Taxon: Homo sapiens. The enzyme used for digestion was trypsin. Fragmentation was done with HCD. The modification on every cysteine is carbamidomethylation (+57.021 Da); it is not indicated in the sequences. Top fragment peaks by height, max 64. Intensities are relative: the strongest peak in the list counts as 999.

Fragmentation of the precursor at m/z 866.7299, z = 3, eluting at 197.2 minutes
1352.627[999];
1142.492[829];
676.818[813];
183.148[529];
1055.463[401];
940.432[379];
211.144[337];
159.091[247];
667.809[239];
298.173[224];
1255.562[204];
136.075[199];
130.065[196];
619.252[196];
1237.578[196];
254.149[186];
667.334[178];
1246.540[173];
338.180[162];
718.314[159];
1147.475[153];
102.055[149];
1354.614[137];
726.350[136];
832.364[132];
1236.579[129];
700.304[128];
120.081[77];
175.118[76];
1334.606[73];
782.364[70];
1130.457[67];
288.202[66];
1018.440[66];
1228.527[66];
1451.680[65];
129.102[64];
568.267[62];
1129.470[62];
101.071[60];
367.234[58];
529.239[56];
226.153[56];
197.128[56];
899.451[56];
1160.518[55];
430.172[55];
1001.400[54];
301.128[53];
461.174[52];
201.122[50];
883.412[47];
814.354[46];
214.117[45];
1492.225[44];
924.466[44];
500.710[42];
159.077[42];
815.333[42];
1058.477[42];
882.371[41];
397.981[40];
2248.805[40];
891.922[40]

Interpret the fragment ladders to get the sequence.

With a charge of 3+, the precursor at m/z 866.7299 amounts to 2597.168 Da as a neutral molecule.

y series read C-terminus first; origin at water plus a proton (19.018):
y1 175.118: +156.100 = R
y2 338.180: +163.062 = Y
y4 568.267: +230.087 = a gap consistent with E + T
y5 667.334: +99.067 = V
y6 782.364: +115.030 = D
y7 883.412: +101.048 = T
y8 940.432: +57.020 = G
y9 1055.463: +115.031 = a gap consistent with D
y10 1142.492: +87.029 = S
y11 1255.562: +113.070 = L/I
y12 1352.627: +97.065 = P
y13 1451.680: +99.053 = V
MH+ minus the last y ion: 1146.50 = a stretch that the mass alone does not identify

b ladder, read from the N-terminal end, beginning with a proton (1.007):
b2 159.077: +158.070 = a gap consistent with A + S, or G + T
b(n) 619.252: +460.175 = a stretch that the mass alone does not identify
b(n) 718.314: +99.062 = V
b(n) 832.364: +114.050 = N
b(n) 1018.440: +186.076 = W
b(n) 1147.475: +129.035 = E
b(n) 1246.540: +99.065 = V

Reading, N- to C-terminus: <158.070><460.175>VNWEVPLS<115.031>GTDV<230.087>YR (unresolved stretches are given as masses). Each L may be isoleucine.

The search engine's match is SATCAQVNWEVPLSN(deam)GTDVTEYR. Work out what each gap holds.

- SA: calculated 158.069, observed 158.070
- TC(cam)AQ: calculated 460.174, observed 460.175
- N(deam): calculated 115.027, observed 115.031
- TE: calculated 230.090, observed 230.087
Its calculated mass is 2597.170 Da, and the precursor gives 2597.168.

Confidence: 0.99
Labelled peaks: {"y12+": 1352.627, "y10+": 1142.492, "y12++": 676.818, "internal-PL-CO": 183.148, "y9+": 1055.463, "y8+": 940.432, "internal-PL": 211.144, "W immonium": 159.091, "y12-H2O++": 667.809, "internal-PLS": 298.173, "y11+": 1255.562, "Y immonium": 136.075, "b6+": 619.252, "y11-H2O+": 1237.578, "y5+": 667.334, "b11+": 1246.540, "y2+": 338.180, "b7+": 718.314, "b10+": 1147.475, "E immonium": 102.055, "y13++": 726.350, "b8+": 832.364, "b7-H2O+": 700.304, "y1+": 175.118, "y12-H2O+": 1334.606, "y6+": 782.364, "b10-NH3+": 1130.457, "b9+": 1018.440, "b11-H2O+": 1228.527, "y13+": 1451.680, "y4+": 568.267, "b10-H2O+": 1129.470, "Q immonium": 101.071, "internal-VNWE": 529.239, "internal-VP": 197.128, "internal-NWE": 430.172, "b9-NH3+": 1001.400, "internal-NW": 301.128, "internal-LS": 201.122, "y7+": 883.412, "b8-H2O+": 814.354, "internal-VN": 214.117, "b2+": 159.077, "b8-NH3+": 815.333}